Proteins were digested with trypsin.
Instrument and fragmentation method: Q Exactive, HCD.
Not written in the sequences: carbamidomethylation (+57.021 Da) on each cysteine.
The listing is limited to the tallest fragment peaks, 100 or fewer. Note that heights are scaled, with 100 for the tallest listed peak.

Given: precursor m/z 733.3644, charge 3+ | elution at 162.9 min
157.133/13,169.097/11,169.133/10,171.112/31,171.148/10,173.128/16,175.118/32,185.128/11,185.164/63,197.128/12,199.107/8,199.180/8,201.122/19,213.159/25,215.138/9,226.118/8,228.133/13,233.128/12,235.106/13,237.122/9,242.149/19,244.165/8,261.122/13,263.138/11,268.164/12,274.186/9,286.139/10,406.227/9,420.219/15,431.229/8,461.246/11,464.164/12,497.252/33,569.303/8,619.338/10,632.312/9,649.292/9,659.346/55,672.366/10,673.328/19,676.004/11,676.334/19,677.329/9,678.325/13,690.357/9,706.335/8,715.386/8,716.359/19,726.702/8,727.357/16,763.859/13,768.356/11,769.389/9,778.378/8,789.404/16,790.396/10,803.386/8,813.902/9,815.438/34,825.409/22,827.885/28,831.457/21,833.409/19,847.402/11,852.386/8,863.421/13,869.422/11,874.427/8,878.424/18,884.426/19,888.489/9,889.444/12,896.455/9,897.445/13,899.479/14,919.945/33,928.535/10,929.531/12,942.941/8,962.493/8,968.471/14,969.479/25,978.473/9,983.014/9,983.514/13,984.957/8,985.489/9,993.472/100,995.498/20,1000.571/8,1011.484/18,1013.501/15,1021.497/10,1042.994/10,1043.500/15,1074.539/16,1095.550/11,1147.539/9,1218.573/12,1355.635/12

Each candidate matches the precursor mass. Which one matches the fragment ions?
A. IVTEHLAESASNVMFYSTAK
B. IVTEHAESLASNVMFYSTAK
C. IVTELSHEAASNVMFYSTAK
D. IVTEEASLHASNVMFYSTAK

D, namely IVTEEASLHASNVMFYSTAK.

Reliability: confident, 99%
Assignments:
mz,ion
406.227,y4
569.303,y5
716.359,y6
847.402,y7
1147.539,y10
1218.573,y11
1355.635,y12
678.325,y12++
778.378,y14++
813.902,y15++
878.424,y16++
942.941,y17++
993.472,y18++
1042.994,y19++
213.159,b2
676.334,b13++
201.122,y2-NH3
1043.500,y9-NH3
769.389,y14-H2O++
869.422,y16-H2O++
984.957,y18-NH3++
962.493,b9-H2O
185.164,a2
727.357,precursor-H2O+++